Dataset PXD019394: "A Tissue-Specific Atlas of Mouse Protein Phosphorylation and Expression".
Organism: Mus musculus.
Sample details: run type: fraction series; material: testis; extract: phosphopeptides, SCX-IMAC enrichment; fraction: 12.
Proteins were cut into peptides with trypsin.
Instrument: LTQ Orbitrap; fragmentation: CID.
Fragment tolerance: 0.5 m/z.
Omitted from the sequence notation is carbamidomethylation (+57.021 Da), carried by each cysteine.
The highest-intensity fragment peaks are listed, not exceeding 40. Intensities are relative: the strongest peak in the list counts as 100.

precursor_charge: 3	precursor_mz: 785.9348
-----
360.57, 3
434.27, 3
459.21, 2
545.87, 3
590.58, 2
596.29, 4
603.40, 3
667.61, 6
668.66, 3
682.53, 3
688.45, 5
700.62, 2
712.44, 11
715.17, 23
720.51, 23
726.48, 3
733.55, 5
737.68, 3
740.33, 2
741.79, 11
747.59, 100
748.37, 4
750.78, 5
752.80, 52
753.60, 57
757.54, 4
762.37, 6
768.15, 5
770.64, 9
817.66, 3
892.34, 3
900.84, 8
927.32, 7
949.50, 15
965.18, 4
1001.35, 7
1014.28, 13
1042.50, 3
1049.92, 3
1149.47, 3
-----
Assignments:
459.21 → y4
603.40 → y10²⁺
1014.28 → y16²⁺
1049.92 → y17²⁺ +A
740.33 → b6
949.50 → b15²⁺
1042.50 → b18-H3PO4²⁺
753.60 → precursor-H3PO4³⁺
Candidate peptides: {"QEAES(+79.97)DS(+79.97)EDEDEEEDVGKR": "very strong, 99%"}
Mods: phosphorylation on S5 and phosphorylation on S7 | Calculated mass: 2354.7949 Da | Error: -5.2 ppm | Explained intensity: 23% | Protein match: Isoform 2 of Protein MAK16 homolog (Mak16, Q8BGS0-2) | Order not shown by the fragments: Q1-E2, E4-D6, S7-D9, E10-D15, V16-R19